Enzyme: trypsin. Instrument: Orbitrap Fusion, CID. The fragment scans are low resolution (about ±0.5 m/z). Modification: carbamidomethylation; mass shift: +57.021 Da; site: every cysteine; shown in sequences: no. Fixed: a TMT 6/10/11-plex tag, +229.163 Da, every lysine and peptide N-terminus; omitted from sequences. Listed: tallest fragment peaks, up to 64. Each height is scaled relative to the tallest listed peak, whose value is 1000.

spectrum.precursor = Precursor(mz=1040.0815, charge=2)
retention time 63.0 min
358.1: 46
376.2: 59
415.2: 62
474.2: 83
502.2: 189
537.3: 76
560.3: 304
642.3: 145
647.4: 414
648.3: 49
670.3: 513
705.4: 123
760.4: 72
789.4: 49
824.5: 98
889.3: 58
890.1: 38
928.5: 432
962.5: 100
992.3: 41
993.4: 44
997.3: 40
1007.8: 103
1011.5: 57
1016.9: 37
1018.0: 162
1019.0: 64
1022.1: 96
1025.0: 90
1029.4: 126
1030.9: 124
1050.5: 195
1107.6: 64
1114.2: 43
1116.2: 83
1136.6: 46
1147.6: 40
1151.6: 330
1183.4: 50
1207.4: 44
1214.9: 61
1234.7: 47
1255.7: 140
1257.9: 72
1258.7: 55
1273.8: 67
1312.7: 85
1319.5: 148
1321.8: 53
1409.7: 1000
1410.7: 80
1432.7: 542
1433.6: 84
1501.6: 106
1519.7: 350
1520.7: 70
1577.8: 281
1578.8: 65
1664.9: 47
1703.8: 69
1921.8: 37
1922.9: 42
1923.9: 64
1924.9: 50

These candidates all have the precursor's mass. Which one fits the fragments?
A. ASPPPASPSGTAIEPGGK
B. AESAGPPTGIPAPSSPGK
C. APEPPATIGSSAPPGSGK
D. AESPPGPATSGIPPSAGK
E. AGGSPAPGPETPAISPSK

Answer: E, AGGSPAPGPETPAISPSK.

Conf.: 0.99
Interpreted peaks:
  376.2 y1
  560.3 y3
  647.4 y4
  760.4 y5
  928.5 y7
  1029.4 y8
  1255.7 y10
  1312.7 y11
  1409.7 y12
  705.4 y12(2+)
  1577.8 y14
  789.4 y14(2+)
  1664.9 y15
  358.1 b2
  415.2 b3
  502.2 b4
  670.3 b6
  824.5 b8
  1050.5 b10
  1151.6 b11
  1319.5 b13
  1432.7 b14
  1519.7 b15
  1703.8 b17
  1011.5 y8-18
  1501.6 b15-18
  474.2 a4
  642.3 a6
  1030.9 p-18(2+)
  648.3 y4 M+1
  1410.7 y12 M+1
  1433.6 b14 M+1
  1520.7 b15 M+1
  1578.8 y14 M+1